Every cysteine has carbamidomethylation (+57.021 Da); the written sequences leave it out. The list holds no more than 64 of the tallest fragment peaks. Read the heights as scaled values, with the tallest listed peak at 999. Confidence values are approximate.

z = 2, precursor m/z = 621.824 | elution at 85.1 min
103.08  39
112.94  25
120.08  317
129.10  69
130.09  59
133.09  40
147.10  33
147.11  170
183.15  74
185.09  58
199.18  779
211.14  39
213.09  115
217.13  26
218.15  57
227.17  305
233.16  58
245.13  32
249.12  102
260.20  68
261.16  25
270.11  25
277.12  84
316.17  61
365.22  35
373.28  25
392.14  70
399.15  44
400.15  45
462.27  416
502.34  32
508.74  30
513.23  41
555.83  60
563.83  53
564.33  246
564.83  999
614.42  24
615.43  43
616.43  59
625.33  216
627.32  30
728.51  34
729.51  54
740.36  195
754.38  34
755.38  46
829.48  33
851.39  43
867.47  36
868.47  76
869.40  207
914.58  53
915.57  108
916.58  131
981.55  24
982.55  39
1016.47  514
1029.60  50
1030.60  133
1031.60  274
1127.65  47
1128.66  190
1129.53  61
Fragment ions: [(120.08, "immonium F"), (129.10, "y1-H2O"), (130.09, "y1-NH3"), (147.11, "y1"), (199.18, "a2"), (217.13, "PF-CO internal"), (218.15, "y2"), (227.17, "b2"), (233.16, "LF-CO internal"), (245.13, "PF internal"), (249.12, "FE-CO internal"), (261.16, "LF internal"), (277.12, "FE internal"), (316.17, "PFA internal"), (365.22, "y3"), (392.14, "FED internal"), (462.27, "y4"), (508.74, "y8^2+"), (625.33, "y5"), (740.36, "y6"), (851.39, "y7-H2O"), (869.40, "y7"), (1016.47, "y8")]
Ranking: {"LLFEDYPFAK": 0.99}
Share of listed intensity explained: 52% | Bonds covered: 8 of 9 | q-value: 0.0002 | Taxon: Marchantia polymorpha | Precursor neutral mass: 1241.633 Da | Order taken from the database: none

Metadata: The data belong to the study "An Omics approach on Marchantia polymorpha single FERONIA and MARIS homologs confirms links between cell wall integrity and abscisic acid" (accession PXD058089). Sample from Marchantia polymorpha. Experimental condition: run type: fraction series; material: thallus with rhizoids; pooled conditions: Tak-1, Tak-2, Mpfer-1, Mpmri-1; extract: strong cation exchange fractionation; fraction: SCX fraction 7. The protein sample was treated with trypsin for digestion. MS/MS on Q Exactive Plus, fragmentation by HCD.